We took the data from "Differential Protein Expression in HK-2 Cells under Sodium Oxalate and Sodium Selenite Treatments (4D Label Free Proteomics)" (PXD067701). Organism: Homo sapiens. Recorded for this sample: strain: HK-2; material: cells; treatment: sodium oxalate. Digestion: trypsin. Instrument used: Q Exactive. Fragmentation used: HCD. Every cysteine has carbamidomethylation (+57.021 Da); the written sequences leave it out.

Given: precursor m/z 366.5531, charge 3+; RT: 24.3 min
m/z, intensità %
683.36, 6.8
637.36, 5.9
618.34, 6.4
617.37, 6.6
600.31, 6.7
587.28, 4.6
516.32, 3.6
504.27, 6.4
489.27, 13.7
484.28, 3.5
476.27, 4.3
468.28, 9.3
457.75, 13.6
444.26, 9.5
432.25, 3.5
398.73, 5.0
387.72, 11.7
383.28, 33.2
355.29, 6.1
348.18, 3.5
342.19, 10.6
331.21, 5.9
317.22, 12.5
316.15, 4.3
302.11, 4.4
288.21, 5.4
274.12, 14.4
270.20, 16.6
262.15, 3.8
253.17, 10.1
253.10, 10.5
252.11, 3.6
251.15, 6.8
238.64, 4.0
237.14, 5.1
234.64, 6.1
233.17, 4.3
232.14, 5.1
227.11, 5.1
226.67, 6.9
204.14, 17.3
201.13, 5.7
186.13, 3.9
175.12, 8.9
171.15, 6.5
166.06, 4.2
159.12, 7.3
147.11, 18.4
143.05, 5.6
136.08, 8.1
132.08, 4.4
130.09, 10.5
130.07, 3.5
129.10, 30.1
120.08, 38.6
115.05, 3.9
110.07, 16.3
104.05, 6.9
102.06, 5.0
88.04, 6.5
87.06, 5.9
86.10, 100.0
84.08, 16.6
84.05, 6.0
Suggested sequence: LRLPEGDLGK
Assignment confidence: 99%
Modifications: none | Precursor mass error: +12.2 ppm | Matched intensity: 51% | Cleavages seen: 7 of 9 | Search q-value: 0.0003 | Neutral mass: 1096.637 Da | Termini: one end was not made by the enzyme | Residues the ladder does not order: L1-R2, P4-E5
Peak assignments:
84.05 imm E-H2O
84.08 imm K-NH3
86.10 imm L/I
88.04 imm D
102.06 imm E
129.10 y1-H2O
130.09 y1-NH3
147.11 y1
159.12 y3++
186.13 y2-H2O
204.14 y2
253.17 b2-NH3
270.20 b2
317.22 y3
355.29 a3
383.28 b3
432.25 y4
476.27 b9++
489.27 y5
600.31 y6-H2O